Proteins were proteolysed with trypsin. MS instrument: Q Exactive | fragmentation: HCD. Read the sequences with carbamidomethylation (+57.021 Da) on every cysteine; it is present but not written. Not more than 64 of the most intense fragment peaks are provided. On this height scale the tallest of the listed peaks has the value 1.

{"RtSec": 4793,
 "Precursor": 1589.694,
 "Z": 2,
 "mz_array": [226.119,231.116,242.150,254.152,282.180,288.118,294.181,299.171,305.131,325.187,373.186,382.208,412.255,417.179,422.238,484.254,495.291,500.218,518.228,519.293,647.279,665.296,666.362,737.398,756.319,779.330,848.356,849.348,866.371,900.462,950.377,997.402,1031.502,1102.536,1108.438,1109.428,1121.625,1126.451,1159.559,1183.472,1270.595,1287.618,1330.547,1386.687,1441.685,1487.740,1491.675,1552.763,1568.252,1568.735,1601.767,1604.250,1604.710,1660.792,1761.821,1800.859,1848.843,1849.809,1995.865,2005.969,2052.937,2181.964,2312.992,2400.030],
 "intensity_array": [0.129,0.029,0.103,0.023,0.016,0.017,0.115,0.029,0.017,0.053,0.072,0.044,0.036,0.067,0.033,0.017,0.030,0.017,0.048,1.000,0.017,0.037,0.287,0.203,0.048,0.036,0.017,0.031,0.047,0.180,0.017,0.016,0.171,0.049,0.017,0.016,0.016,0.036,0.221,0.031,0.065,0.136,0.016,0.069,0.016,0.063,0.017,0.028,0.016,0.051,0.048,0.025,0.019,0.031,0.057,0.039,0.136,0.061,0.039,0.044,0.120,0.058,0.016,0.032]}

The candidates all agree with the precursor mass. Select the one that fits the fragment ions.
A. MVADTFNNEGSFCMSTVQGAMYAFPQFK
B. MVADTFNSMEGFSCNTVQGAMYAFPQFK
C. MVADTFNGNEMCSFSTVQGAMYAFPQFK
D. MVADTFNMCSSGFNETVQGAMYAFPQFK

Select B (MVADTFNSMEGFSCNTVQGAMYAFPQFK).

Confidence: near certain
Peak annotations:
519.293  y4+
666.362  y5+
1159.559  y10+
737.398  y6+
900.462  y7+
1031.502  y8+
1848.843  y16+
1287.618  y11+
226.119  int(PQ)
2052.937  y18+
294.181  y2+
373.186  int(FPQ)
1386.687  y12+
417.179  b4+
1270.595  y11-NH3+
1487.740  y13+
2181.964  y19+
1761.821  y15+
1102.536  y9+
518.228  b5+
1601.767  y14+
866.371  b8+
665.296  b6+
779.330  b7+
1126.451  b10+
422.238  y3+
2400.030  y21+
849.348  b8-NH3+
1183.472  b11+
231.116  b2+
647.279  b6-H2O+
500.218  b5-H2O+
288.118  int(ADT)
848.356  b8-H2O+
1108.438  b10-H2O+
2312.992  y20+
1330.547  b12+
1109.428  b10-NH3+
997.402  b9+